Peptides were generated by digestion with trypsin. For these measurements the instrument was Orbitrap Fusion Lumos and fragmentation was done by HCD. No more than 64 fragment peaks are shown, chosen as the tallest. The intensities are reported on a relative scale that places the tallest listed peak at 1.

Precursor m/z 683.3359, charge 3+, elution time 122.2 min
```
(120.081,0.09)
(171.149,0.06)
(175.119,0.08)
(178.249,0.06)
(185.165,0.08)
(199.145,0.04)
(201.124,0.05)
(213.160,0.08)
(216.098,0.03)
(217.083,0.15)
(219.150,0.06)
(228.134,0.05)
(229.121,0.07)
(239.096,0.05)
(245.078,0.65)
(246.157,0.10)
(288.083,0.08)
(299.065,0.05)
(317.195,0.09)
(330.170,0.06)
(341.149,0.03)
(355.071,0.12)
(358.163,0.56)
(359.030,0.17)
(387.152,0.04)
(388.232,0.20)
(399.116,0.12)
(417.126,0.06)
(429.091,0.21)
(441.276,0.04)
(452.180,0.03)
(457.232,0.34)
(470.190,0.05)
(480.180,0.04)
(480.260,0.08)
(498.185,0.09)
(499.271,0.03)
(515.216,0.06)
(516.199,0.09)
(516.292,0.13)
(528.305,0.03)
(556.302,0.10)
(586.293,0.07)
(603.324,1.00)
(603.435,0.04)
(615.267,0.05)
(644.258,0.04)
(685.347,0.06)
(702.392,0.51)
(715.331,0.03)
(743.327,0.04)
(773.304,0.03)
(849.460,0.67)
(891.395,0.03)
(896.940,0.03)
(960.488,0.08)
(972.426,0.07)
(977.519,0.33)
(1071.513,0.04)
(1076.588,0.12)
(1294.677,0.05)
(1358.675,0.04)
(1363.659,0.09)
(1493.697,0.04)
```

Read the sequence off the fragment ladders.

A precursor at m/z 683.3359 with charge 3+ means a neutral mass of 2046.986 Da.

y ladder, read from the C-terminal end, beginning with water plus a proton (19.018):
y1 175.119: +156.101 = R
y2 246.157: +71.038 = A
y3 317.195: +71.038 = A
y4 388.232: +71.037 = A
y5 516.292: +128.060 = Q
y6 603.324: +87.032 = S
y7 702.392: +99.068 = V
y8 849.460: +147.068 = F
y9 977.519: +128.059 = Q
y10 1076.588: +99.069 = V
y(n) 1363.659: +287.071 = a gap of unknown composition
The last y ion falls 684.33 short of MH+, which corresponds to a gap of unknown composition

Here is the b series, read from the N-terminus and starting from a proton (1.007):
b2 245.078: +244.071 = a gap (could be D + E, or M(+15.99) + P, in either order)
b3 358.163: +113.085 = L/I
b4 457.232: +99.069 = V
b5 556.302: +99.070 = V
b6 685.347: +129.045 = E
b(n) 972.426: +287.079 = a gap of unknown composition

These singly charged ions give only part of the sequence: (244.071 Da)LVVE(287.079 Da)VQFVSQAAAR. Read L as L or I.

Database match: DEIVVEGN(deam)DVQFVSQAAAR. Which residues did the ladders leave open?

244.071: DE, 244.070 by calculation
287.079: GN(deam)D, 287.075 by calculation
Whole peptide: calculated 2046.986 Da, measured 2046.986.

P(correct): 95%
Marked peaks: 603.324 is y(6), 849.460 is y(8), 245.078 is b(2), 358.163 is b(3), 702.392 is y(7), 457.232 is b(4), 977.519 is y(9), 388.232 is y(4), 217.083 is a(2), 516.292 is y(5), 1076.588 is y(10), 246.157 is y(2), 556.302 is b(5), 1363.659 is y(13), 120.081 is imm(F), 317.195 is y(3), 185.165 is internal IV-28, 175.119 is y(1), 960.488 is y(9)-17, 288.083 is internal GN(deam)D, 213.160 is internal IV, 480.260 is y(9)-18^2, 229.121 is internal VE, 972.426 is b(9), 586.293 is y(6)-17, 417.126 is internal EGN(deam)D, 685.347 is b(6), 171.149 is internal VV-28, 330.170 is a(3), 201.124 is internal VE-28, 228.134 is internal VQ, 199.145 is internal VV, 387.152 is internal GN(deam)DV, 441.276 is internal EIVV, 528.305 is a(5), 216.098 is internal SQ